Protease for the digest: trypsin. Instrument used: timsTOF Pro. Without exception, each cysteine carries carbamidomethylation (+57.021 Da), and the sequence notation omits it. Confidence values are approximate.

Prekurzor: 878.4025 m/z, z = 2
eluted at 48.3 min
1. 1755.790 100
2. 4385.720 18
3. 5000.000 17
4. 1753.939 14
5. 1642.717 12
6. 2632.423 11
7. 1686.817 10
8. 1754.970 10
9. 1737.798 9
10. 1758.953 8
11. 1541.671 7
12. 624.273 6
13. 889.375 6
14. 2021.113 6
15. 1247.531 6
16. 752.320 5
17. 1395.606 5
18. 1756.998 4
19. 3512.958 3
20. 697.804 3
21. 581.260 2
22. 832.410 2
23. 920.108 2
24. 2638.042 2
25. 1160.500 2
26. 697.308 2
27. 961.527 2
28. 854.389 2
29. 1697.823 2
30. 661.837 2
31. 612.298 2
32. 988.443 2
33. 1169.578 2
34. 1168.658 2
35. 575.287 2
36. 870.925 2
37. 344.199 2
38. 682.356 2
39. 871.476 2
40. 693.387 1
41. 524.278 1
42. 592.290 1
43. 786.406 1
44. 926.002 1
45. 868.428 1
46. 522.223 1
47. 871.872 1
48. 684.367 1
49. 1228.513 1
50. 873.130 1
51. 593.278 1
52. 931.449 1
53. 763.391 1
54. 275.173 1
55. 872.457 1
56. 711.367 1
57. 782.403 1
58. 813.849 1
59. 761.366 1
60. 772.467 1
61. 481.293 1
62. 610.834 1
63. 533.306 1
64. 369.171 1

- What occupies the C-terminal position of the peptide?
  Residue: arginine (R).

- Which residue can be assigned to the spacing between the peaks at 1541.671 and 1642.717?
  The spacing of 101.046 matches threonine (T), whose residue mass is 101.048.

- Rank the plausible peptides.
  ITFFSGDVHCCGISR (confident, 99%)

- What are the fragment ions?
  344.199 is b3-H2O, 592.290 is y5, 624.273 is y11++, 697.804 is y12++, 752.320 is y6, 889.375 is y7, 988.443 is y8, 1160.500 is y10, 1247.531 is y11, 1541.671 is y13, 1642.717 is y14

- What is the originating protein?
  PhoD-like phosphatase domain-containing protein (EDS130_LOCUS37721, A0A815MRC7, Adineta ricciae), residues 479 to 493 (shared; other genes: 24).

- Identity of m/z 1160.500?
  Ion: y10. m/z: 1160.500. Corresponds to the last 10 residues (GDVHCCGISR), charge 1+.

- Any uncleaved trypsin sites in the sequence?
  Missed sites: 0.